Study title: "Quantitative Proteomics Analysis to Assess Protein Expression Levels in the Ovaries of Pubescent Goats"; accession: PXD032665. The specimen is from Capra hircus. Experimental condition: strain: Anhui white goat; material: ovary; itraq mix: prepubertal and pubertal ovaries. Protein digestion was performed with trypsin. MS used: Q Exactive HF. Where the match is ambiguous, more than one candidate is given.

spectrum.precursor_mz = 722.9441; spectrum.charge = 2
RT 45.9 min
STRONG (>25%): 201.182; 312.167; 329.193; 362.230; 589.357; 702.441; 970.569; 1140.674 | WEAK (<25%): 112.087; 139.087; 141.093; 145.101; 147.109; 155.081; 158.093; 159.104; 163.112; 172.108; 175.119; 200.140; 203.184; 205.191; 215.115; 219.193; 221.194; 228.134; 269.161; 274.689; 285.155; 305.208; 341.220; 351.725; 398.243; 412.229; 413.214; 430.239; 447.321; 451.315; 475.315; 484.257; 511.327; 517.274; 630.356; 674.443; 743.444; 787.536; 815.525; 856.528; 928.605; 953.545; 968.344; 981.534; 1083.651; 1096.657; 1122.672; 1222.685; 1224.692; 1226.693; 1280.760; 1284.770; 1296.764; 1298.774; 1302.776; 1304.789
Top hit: [iTRAQ8plex]-GINILISTPGR (99%)
Modifications: an iTRAQ 8-plex tag on the N-terminus; Chemical formula: C57[13C]7H113N18[15N]O18; Calculated mass: 1443.8716 Da; Backbone bonds with an ion: 9 of 10; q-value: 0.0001; Observed mass: 1443.874 Da
Peak identities:
y1 175.119
y3 329.193
y4 430.239
y5 517.274
y6 630.356
y7 743.444
y8 856.528
y9 970.569
y10 1083.651
b1 362.230
b2 475.315
b3 589.357
b4 702.441
b5 815.525
b6 928.605
y1-NH3 158.093
y2-NH3 215.115
y3-NH3 312.167
y4-H2O 412.229
y4-NH3 413.214
y9-NH3 953.545
a2 447.321
a5 787.536
PG internal 155.081
IN-CO internal 200.140
IN internal 228.134
INI internal 341.220
Imm-R-NH3 112.087